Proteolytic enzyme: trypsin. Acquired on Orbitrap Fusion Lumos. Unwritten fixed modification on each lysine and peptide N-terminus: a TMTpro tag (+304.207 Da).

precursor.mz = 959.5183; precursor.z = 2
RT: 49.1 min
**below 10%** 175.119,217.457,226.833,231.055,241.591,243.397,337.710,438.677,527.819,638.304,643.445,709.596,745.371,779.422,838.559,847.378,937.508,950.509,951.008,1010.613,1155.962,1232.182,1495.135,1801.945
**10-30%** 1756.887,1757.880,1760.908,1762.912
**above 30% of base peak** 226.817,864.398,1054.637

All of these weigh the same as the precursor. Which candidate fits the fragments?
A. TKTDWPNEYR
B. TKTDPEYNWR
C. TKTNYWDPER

B; TKTDPEYNWR.

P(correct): 98%
Ions assigned: 175.119 y1, 638.304 y4, 779.422 b8^2, 838.559 b2, 847.378 y6-NH3, 864.398 y6, 950.509 parent-H2O^2, 951.008 parent-NH3^2, 1054.637 b4